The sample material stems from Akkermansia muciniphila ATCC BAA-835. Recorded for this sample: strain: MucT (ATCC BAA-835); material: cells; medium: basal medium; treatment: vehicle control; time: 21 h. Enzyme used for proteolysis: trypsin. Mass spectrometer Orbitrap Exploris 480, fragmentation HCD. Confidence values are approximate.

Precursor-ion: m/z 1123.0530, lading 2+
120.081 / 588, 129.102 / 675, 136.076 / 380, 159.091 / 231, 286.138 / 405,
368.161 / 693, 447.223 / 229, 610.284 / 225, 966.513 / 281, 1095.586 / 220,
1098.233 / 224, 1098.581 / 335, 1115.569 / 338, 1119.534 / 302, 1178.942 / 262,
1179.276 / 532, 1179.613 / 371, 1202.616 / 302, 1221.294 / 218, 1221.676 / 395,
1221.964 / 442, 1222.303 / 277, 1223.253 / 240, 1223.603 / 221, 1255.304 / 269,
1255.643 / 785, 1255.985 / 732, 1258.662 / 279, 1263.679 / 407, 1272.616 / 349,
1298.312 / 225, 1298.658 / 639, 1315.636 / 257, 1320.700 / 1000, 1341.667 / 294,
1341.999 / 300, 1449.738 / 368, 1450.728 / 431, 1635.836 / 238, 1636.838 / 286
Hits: {"YGFLEWEGPTVEATELYLK": "probable"}
Modifications: none
Chemical formula: C107H153N21O32
Error: -3.4 ppm
Matched intensity: 37%
From protein: Histidine--tRNA ligase (Amuc_1397, B2UKU8)
Location: 37-55
Protein's organism: Akkermansia muciniphila
Precursor neutral mass: 2244.091 Da
Stretches of unproven order: Y1-F3, L4-E5, P9-V11, E12-K19
Annotation:
120.081 / 588 immonium F, 129.102 / 675 y1-H2O, 136.076 / 380 immonium Y, 159.091 / 231 immonium W, 286.138 / 405 ?,
368.161 / 693 b3, 447.223 / 229 int(GFLE), 610.284 / 225 b5, 966.513 / 281 y8, 1095.586 / 220 ?,
1098.233 / 224 ?, 1098.581 / 335 ?, 1115.569 / 338 ?, 1119.534 / 302 ?, 1178.942 / 262 ?,
1179.276 / 532 ?, 1179.613 / 371 ?, 1202.616 / 302 ?, 1221.294 / 218 ?, 1221.676 / 395 ?,
1221.964 / 442 ?, 1222.303 / 277 ?, 1223.253 / 240 ?, 1223.603 / 221 ?, 1255.304 / 269 ?,
1255.643 / 785 ?, 1255.985 / 732 ?, 1258.662 / 279 ?, 1263.679 / 407 y11, 1272.616 / 349 ?,
1298.312 / 225 ?, 1298.658 / 639 ?, 1315.636 / 257 ?, 1320.700 / 1000 y12, 1341.667 / 294 ?,
1341.999 / 300 ?, 1449.738 / 368 y13, 1450.728 / 431 ?, 1635.836 / 238 y14, 1636.838 / 286 y14 13C